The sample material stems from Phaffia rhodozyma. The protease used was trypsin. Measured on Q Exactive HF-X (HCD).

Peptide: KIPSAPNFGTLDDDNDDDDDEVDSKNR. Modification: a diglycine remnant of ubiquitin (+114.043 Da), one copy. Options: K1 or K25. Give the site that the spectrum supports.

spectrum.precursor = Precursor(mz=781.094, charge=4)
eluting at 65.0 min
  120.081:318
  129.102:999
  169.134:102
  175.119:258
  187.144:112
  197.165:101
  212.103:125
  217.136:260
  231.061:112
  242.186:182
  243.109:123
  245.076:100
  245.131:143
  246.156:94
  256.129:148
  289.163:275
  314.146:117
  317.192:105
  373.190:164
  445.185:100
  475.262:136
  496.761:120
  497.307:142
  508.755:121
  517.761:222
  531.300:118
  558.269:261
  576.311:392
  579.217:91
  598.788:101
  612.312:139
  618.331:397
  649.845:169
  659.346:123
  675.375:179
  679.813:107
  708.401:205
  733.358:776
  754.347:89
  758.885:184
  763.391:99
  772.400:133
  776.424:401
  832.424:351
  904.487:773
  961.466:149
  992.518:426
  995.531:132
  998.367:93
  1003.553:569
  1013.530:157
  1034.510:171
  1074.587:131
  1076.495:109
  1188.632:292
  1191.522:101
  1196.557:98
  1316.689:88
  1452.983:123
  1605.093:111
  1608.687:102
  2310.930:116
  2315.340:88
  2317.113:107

Take y4 at 618.331, y5 at 733.358 and y6 at 832.424: this evidence fits K25 and not K1. KIPSAPNFGTLDDDNDDDDDEVDSK[GG]NR, modified at K25.

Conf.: very strong, 99%
Fragment assignments:
- imm. F, 120.081
- y1, 175.119
- b2, 242.186
- internal PSA, 256.129
- y2, 289.163
- b5, 497.307
- y3, 531.300
- y4, 618.331
- b7, 708.401
- y5, 733.358
- y6, 832.424
- y7, 961.466
- b10-H2O, 995.531
- y16²⁺, 998.367
- y8, 1076.495
- y9, 1191.522